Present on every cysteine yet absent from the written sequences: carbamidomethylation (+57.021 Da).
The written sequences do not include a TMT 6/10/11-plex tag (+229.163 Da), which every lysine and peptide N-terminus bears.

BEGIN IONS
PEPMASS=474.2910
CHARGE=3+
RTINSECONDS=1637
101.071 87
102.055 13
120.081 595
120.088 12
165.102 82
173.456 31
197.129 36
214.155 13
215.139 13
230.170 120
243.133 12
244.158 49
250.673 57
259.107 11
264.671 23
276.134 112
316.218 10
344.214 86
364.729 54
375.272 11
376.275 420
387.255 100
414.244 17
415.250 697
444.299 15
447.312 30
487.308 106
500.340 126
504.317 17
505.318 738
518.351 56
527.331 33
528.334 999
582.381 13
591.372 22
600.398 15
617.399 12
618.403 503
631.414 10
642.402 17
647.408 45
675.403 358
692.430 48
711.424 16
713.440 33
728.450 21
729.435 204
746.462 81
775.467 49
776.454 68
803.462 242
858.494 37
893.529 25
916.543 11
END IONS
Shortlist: {"NAIFQLEK": "99%"}
PTMs: only the fixed ones; Error: +1.4 ppm; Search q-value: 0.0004; From protein: Ubiquitin-like modifier-activating enzyme 6 (UBA6, A0AVT1); Taxon: Homo sapiens; Precursor neutral mass: 1419.851 Da
Matched peaks: b3 528.334; y2 505.318; b2 415.250; imm(F) 120.081; y3 618.403; y1 376.275; b4 675.403; b5 803.462; y4-NH3 729.435; a3 500.340; whole tag 230.170; int FQ 276.134; y2-H2O 487.308; a2 387.255; imm(Q) 101.071; b1 344.214; y4 746.462; y4-H2O++ 364.729; y2-H2O++ 244.158; a5 775.467; a4 647.408; y5 893.529; y4-H2O 728.450; y3-H2O 600.398; int LE-CO 215.139; imm(E) 102.055; int LE 243.133; b6 916.543; a1 316.218

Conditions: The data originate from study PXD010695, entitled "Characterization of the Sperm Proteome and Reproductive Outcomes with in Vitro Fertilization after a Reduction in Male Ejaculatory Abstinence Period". Source organism: Homo sapiens. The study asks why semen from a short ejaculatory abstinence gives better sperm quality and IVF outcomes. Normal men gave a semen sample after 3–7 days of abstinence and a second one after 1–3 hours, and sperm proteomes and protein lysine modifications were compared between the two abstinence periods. Conditions of this sample: material: sperm from semen; clinical group: normal. Enzymatic digestion was performed using trypsin. The instrument was Orbitrap Fusion, and the fragmentation method was HCD.